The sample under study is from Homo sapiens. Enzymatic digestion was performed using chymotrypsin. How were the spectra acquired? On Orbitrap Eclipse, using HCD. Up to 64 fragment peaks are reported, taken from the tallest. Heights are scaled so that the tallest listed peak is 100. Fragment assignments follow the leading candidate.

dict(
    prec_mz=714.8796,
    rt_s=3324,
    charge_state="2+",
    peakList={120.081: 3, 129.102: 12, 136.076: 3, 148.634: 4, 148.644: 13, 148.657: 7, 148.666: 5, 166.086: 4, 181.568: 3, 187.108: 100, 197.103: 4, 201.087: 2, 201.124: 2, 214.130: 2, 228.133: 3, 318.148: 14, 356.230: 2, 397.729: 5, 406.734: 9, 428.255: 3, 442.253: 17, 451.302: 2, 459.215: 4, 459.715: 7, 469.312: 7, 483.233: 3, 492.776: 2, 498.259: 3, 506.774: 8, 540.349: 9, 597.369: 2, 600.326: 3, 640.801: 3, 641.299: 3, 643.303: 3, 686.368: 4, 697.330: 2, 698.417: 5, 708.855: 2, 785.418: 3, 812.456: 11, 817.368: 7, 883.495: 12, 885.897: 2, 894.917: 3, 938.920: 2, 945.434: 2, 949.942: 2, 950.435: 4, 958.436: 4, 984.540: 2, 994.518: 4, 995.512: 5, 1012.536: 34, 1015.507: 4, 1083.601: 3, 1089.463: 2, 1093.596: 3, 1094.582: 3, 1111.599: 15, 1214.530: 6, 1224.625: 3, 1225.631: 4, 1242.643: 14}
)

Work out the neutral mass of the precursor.
1427.745 Da, i.e. (m/z − 1.00728) × 2.

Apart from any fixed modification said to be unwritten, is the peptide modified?
Modifications to report: none.

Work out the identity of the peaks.
187.11 = y2, 201.09 = int AE, 228.13 = b3, 318.15 = y3, 356.23 = b4, 397.73 = b9-18(2+), 406.73 = b9(2+), 442.25 = b10(2+), 451.30 = b5-18, 469.31 = b5, 498.26 = b11-17(2+), 506.77 = b11(2+), 540.35 = b6, 597.37 = b7, 698.42 = b8, 812.46 = b9, 883.50 = b10, 984.54 = a11, 994.52 = b11-18, 995.51 = b11-17, 1012.54 = b11, 1093.60 = b12-18, 1094.58 = b12-17, 1111.60 = b12, 1224.63 = b13-18, 1225.63 = b13-17, 1242.64 = b13

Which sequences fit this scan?
AGVKIAGTNAEVMPA
Est. probability: 0.99
Next best: nothing close